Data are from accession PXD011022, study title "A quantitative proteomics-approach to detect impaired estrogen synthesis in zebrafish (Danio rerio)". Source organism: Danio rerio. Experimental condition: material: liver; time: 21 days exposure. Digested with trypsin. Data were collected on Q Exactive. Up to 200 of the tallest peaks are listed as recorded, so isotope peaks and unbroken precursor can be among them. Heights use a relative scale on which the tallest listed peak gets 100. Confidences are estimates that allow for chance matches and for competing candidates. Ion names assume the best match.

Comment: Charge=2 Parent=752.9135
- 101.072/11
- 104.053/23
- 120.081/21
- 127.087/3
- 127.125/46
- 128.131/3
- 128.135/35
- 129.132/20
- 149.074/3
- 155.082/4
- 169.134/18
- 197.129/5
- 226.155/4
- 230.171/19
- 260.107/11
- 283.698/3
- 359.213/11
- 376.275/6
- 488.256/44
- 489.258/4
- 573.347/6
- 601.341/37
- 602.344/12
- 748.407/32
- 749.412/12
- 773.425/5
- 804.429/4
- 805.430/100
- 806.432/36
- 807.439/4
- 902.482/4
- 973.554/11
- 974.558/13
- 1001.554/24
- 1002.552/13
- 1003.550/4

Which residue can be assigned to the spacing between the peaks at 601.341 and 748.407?
For a gap of 147.066, the match is phenylalanine (F), with residue mass 147.068.

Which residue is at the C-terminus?
Leucine or isoleucine, i.e. L/I.

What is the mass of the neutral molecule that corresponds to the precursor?
It is 1503.812 Da, since (m/z − 1.00728) × 2 gives that value.

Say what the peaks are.
359.21,b(1)
488.26,b(2)
601.34,b(3)
748.41,b(4)
805.43,b(5)
902.48,b(6)
1001.55,b(7)
573.35,a(3)
973.55,a(7)
127.09,internal-GP-28
155.08,internal-GP
169.13,internal-PV-28
197.13,internal-PV
260.11,internal-MQ
101.07,Imm-Q
104.05,Imm-M
120.08,Imm-F
230.17,intact tag
127.13,reporter ion
128.13,reporter ion
128.14,reporter ion
129.13,reporter ion
489.26,b(2) iso1
602.34,b(3) iso1
749.41,b(4) iso1
806.43,b(5) iso1
807.44,b(5) iso2
974.56,a(7) iso1
1002.55,b(7) iso1
1003.55,b(7) iso2

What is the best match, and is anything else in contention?
#1 [+229.1629]-EEIFGPVMQIL (prob. 99%)

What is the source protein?
aldehyde dehydrogenase (NAD(+)) (aldh2.1, Q7SXU3), residues 414 to 424 (not unique: other genes encoding it, 1).